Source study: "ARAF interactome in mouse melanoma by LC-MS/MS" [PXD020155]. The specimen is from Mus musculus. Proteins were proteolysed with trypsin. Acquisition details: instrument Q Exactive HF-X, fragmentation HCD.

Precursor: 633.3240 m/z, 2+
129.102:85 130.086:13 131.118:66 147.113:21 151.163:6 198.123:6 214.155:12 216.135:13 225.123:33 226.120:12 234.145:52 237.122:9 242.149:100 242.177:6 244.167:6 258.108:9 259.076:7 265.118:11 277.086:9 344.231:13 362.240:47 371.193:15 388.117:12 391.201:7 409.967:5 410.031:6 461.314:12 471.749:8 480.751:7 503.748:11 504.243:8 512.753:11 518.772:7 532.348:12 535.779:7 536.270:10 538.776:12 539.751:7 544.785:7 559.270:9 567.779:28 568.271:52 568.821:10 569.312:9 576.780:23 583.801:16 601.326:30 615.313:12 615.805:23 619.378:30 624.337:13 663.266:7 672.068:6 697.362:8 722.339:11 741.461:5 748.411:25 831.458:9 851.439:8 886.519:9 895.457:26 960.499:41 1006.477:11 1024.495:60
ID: LQEM[Oxidation]ESAVKSK
Probability correct: 0.99
Molecular formula: C52H92N14O20S; Calculated monoisotopic mass: 1264.6333 Da; Error: +0.1 ppm; Bonds covered: 10 of 10; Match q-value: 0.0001; Residues whose order the peaks leave open: none
Explained peaks: y1-H2O = 129.102 | y1-NH3 = 130.086 | y1 = 147.113 | a2 = 214.155 | y2-H2O = 216.135 | b2-NH3 = 225.123 | y2 = 234.145 | b2 = 242.149 | QE internal = 258.108 | EM[Oxidation]-H2O internal = 259.076 | EM[Oxidation] internal = 277.086 | y3-H2O = 344.231 | y3 = 362.240 | b3 = 371.193 | y4 = 461.314 | y9-CH4SO^2 = 480.751 | y9-H2O^2 = 503.748 | y9-NH3^2 = 504.243 | y9^2 = 512.753 | y5 = 532.348 | y10-CH4SO^2 = 544.785 | y10-H2O^2 = 567.779 | y10-NH3^2 = 568.271 | y10^2 = 576.780 | prec-CH4SO^2 = 601.326 | y6 = 619.378 | y7 = 748.411 | y8-CH4SO = 831.458 | y8 = 895.457 | y9-CH4SO = 960.499 | y9-H2O = 1006.477 | y9 = 1024.495